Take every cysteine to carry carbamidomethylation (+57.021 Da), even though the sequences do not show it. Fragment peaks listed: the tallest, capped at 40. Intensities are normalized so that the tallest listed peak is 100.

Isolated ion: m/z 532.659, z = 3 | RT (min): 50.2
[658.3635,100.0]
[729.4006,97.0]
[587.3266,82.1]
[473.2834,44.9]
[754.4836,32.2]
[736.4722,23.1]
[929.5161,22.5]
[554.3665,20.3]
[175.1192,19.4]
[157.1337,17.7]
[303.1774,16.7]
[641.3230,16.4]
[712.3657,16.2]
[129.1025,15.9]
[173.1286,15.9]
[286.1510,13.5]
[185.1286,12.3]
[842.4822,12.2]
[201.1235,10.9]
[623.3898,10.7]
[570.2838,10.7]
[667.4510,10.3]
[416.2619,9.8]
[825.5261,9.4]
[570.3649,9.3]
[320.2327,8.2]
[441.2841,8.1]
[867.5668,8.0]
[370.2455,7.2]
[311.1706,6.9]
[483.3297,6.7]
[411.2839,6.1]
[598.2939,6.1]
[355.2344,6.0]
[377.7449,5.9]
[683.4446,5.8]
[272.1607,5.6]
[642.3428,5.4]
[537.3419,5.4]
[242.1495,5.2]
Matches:
* ALKQLLSLAANGIQR 99%
Chemical formula: C70H126N22O20; Intensity explained: 83%; From protein: Nucleoporin p58/p45 (NUP58, Q9BVL2); Residues: 289-303; Species: Homo sapiens; Observed mass: 1594.955 Da; Stretches of unproven order: A1-L2, K3-Q4
Fragment matches:
[658.3635,100.0] <y6>
[729.4006,97.0] <y7>
[587.3266,82.1] <y5>
[473.2834,44.9] <y4>
[754.4836,32.2] <b7>
[736.4722,23.1] <b7-H2O>
[929.5161,22.5] <y9>
[554.3665,20.3] <b5>
[175.1192,19.4] <y1>
[157.1337,17.7] <a2>
[303.1774,16.7] <y2>
[641.3230,16.4] <unknown>
[712.3657,16.2] <unknown>
[129.1025,15.9] <unknown>
[173.1286,15.9] <int(LS-CO)>
[286.1510,13.5] <y2-NH3>
[185.1286,12.3] <b2>
[842.4822,12.2] <y8>
[201.1235,10.9] <int(LS)>
[623.3898,10.7] <unknown>
[570.2838,10.7] <unknown>
[667.4510,10.3] <b6>
[416.2619,9.8] <y3>
[825.5261,9.4] <unknown>
[570.3649,9.3] <unknown>
[320.2327,8.2] <unknown>
[441.2841,8.1] <b4>
[867.5668,8.0] <b8>
[370.2455,7.2] <int(LKQ)>
[311.1706,6.9] <unknown>
[483.3297,6.7] <int(LKQL)>
[411.2839,6.1] <unknown>
[598.2939,6.1] <unknown>
[355.2344,6.0] <int(QLL)>
[377.7449,5.9] <b7²⁺>
[683.4446,5.8] <unknown>
[272.1607,5.6] <int(SLA)>
[642.3428,5.4] <unknown>
[537.3419,5.4] <b5-NH3>
[242.1495,5.2] <int(QL)>

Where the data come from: Organism(s): Homo sapiens. The peptides come from proteins digested with trypsin. The technique used to fragment the peptides was HCD.